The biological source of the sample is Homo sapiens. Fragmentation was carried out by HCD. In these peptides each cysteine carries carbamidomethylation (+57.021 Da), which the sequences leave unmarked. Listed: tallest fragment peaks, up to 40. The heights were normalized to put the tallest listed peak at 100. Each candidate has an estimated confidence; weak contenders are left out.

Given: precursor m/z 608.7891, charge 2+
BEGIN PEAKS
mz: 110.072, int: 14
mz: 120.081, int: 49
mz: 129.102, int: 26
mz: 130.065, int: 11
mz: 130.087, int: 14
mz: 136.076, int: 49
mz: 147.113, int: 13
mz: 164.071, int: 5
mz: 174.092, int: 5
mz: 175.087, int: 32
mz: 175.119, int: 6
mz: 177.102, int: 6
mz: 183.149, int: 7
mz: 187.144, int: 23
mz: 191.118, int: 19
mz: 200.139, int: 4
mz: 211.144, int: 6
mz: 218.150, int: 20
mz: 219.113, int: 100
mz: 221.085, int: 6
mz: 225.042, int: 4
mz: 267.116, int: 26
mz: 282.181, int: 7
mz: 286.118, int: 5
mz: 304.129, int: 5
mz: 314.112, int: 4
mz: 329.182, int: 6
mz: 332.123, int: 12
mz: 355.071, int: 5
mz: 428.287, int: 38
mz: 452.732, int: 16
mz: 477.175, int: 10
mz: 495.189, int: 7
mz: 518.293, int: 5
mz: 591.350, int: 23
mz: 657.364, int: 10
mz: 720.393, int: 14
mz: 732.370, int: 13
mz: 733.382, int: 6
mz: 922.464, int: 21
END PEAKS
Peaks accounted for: 147.113 y1; 218.150 y2; 428.287 y4; 591.350 y5; 720.393 y6; 129.102 y1-H2O; 130.087 y1-NH3; 200.139 y2-H2O; 282.181 PIA internal; 136.076 Imm-Y
Ranked matches:
- YM(+15.99)WEYPIAK	favoured, 75%
- YMW(+15.99)EYPIAK	outside chance, 25%
These differ only in where the modification sits.
Source protein: Long-chain specific acyl-CoA dehydrogenase, mitochondrial (ACADL, P28330)
Location: 392-400
Precursor neutral mass: 1215.564 Da